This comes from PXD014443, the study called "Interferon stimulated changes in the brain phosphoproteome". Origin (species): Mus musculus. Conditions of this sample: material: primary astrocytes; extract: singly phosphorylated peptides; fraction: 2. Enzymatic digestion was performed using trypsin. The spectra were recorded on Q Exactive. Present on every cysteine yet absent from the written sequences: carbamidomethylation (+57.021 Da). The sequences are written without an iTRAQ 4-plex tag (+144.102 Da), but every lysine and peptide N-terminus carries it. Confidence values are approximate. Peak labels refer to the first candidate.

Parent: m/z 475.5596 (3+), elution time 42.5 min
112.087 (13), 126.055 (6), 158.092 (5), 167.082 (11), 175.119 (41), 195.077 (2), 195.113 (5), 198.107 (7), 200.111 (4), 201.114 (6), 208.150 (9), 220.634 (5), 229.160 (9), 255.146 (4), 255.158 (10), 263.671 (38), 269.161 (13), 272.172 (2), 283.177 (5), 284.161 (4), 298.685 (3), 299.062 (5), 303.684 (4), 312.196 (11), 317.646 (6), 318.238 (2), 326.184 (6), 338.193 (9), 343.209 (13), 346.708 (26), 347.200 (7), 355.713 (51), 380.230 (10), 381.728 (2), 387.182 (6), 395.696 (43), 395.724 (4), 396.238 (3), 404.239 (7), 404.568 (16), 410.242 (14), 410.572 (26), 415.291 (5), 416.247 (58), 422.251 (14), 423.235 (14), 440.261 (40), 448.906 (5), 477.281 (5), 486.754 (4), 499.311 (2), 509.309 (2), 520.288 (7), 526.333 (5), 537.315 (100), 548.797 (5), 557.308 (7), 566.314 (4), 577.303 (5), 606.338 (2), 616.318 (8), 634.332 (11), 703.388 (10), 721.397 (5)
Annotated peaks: 112.087 R-NH3 immonium, 158.092 y1-NH3, 175.119 y1, 195.113 int. PP, 220.634 y4(2+), 229.160 b2(2+), 263.671 b3-H3PO4(2+), 269.161 y5(2+), 312.196 b4-H3PO4(2+), 326.184 y3-NH3, 343.209 y3, 395.696 b5-H3PO4(2+), 422.251 y4-H2O, 423.235 y4-NH3, 440.261 y4, 520.288 y5-NH3, 526.333 b3-H3PO4, 537.315 y5, 606.338 y6-H3PO4, 703.388 y7-H3PO4
Leading candidate: RRS(+79.97)PS(+79.97)PPPAR - confident, 99%
PTMs: phosphorylation on S3 and phosphorylation on S5; Chemical formula: C51[13C]3H95N20[15N]O20P2; Theoretical neutral mass: 1423.6608 Da; Mass error: -2.7 ppm; Matched intensity: 50%; Bond coverage: 5 of 9; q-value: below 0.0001; Precursor neutral mass: 1423.657 Da; Order not shown by the fragments: R1-R2, S3-S5, P8-A9